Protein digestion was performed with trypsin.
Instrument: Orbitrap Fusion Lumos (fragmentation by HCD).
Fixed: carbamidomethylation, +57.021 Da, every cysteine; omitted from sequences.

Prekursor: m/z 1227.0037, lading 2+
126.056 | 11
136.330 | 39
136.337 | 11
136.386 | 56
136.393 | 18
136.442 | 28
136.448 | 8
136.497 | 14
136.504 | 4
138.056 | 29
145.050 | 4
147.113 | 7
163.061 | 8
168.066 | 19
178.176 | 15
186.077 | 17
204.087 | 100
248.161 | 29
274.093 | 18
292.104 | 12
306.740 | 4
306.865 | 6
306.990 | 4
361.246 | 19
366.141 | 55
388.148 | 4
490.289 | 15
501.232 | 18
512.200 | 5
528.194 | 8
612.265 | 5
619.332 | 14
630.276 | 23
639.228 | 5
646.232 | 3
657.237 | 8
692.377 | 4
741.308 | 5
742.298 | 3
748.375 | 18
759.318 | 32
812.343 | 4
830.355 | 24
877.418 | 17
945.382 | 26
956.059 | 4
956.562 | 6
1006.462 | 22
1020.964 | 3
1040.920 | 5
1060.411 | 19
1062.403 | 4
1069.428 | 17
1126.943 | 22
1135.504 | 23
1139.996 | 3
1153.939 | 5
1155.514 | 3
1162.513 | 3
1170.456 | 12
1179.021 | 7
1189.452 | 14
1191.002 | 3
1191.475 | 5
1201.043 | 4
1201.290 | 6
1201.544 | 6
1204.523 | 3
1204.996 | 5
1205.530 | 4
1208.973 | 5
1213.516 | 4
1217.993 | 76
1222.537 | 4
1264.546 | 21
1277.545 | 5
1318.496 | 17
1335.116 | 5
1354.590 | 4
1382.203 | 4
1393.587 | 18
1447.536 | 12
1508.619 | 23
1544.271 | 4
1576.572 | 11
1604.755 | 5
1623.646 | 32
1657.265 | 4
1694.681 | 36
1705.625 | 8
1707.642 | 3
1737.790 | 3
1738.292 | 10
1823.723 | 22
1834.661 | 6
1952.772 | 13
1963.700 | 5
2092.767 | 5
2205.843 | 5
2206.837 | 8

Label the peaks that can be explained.
ion	m/z
p-H2O(2+)	1217.993
y14	1694.681
b7	759.318
y13	1623.646
y2	248.161
b9	945.382
b8	830.355
y12	1508.619
b6	630.276
y9	1135.504
y19(2+)	1126.943
y8	1006.462
y15	1823.723
y10	1264.546
y3	361.246
b10	1060.411
b5	501.232
y11	1393.587
y6	748.375
y7	877.418
y18(2+)	1069.428
b12	1318.496
y4	490.289
y5	619.332
b11	1189.452
y16	1952.772
b13	1447.536
y20(2+)	1170.456
b14	1576.572
b15	1705.625
b19 13C	2206.837
y1	147.113
b16	1834.661
b19	2205.843
y17(2+)	1040.920
b18	2092.767
b6-H2O	612.265
b17	1963.700
b7-H2O	741.308
int SDGQ	388.148
b8-H2O	812.343
b7-NH3	742.298

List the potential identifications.
ISDGQEEADDEEEEEEEEITK
Confidence: almost certain, 99%

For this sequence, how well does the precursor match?
theoretical_mz=1226.9959; error=+6.3 ppm.

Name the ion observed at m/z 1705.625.
That's b15 at m/z 1705.625, in other words the first 15 residues (ISDGQEEADDEEEEE), charge 1+.

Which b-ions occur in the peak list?
b5, b6, b7, b8, b9, b10, b11, b12, b13, b14, b15, b16, b17, b18 and b19.